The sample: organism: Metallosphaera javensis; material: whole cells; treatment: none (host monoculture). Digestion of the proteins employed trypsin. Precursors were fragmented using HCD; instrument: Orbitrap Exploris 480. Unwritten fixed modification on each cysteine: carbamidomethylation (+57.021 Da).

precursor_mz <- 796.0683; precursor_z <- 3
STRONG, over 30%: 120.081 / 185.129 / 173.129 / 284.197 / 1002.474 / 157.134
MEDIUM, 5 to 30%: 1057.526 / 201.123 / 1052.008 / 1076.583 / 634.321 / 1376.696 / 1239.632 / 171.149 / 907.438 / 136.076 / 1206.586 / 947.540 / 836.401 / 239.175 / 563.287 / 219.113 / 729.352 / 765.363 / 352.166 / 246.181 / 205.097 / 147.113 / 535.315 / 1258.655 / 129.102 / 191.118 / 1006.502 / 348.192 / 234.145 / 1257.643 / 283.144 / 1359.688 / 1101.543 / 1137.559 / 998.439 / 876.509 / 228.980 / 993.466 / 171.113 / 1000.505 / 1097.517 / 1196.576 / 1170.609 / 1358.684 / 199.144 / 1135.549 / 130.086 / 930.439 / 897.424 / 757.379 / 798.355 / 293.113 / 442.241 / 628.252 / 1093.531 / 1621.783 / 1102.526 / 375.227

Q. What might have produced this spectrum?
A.
- IAVVGSGTMGHGIAEVAAMAGMEVK: confident, 99%

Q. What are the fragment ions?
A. y1-H2O 129.102 | y1-NH3 130.086 | y1 147.113 | a2 157.134 | internal AV 171.113 | internal VV-CO 171.149 | b2 185.129 | internal VV 199.144 | y2 246.181 | b3 284.197 | y3 375.227 | y5 563.287 | y6 634.321 | y15^2 757.379 | y7 765.363 | y8 836.401 | y9 907.438 | y19^2 930.439 | y21-H2O^2 993.466 | y21^2 1002.474 | y10 1006.502 | y22^2 1052.008 | y23^2 1101.543 | y11 1135.549 | y12 1206.586 | y14-H2O 1358.684 | y14-H2O 13C 1359.688 | y14 1376.696
Probably mixed in: TVFAFAQDFTSIGGTLGETHASK [z=3] - b2 201.123 | y2 234.145 | b3 348.192 | y4 442.241 | y7 729.352 | y10 1000.505 | y11 1057.526 | y12 1170.609 | y13 1257.643